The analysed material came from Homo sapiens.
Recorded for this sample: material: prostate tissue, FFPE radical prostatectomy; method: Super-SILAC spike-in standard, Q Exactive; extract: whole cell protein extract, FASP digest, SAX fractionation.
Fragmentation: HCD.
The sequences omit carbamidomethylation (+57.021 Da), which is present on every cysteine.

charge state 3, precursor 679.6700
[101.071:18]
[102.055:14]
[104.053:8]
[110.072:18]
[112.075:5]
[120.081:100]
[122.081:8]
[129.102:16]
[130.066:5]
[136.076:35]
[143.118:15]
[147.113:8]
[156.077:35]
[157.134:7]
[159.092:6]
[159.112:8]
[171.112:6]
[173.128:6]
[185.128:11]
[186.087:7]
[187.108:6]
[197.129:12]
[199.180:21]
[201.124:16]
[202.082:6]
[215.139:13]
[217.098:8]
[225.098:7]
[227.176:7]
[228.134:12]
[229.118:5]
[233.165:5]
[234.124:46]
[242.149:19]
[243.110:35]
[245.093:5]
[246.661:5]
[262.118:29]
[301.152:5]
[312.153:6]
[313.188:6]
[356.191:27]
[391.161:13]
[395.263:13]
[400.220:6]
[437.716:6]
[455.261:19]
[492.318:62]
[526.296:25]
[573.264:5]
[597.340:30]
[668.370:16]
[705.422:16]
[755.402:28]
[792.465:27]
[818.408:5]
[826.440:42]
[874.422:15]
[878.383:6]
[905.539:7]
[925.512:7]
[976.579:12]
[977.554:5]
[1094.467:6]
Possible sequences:
1. NFESLSEAFSVASAAAVLSH, very high, 99%
Formula: C90H137N23O31
Monoisotopic mass: 2035.9851 Da
Precursor mass error: +1.5 ppm
Matched intensity: 61%
Cleavages seen: 13 of 19
From protein: Dolichyl-diphosphooligosaccharide--protein glycosyltransferase subunit 2 (RPN2, P04844)
Location: 245-264
Species: Homo sapiens
Peak annotations: imm E = 102.055; imm H = 110.072; imm F = 120.081; internal VA-CO = 143.118; y1 = 156.077; internal SV-CO = 159.112; internal VA = 171.112; internal SL-CO = 173.128; internal SV = 187.108; internal SL = 201.124; y2-H2O = 225.098; y4^2 = 228.134; a2 = 234.124; internal AAV = 242.149; y2 = 243.110; b2-NH3 = 245.093; b2 = 262.118; internal ASAA = 301.152; internal AAAV = 313.188; y3 = 356.191; b3 = 391.161; y4 = 455.261; y5 = 526.296; b5-H2O = 573.264; y6 = 597.340; y7 = 668.370; y8 = 755.402; y9 = 826.440; b8 = 878.383; y10 = 925.512; b10-H2O = 1094.467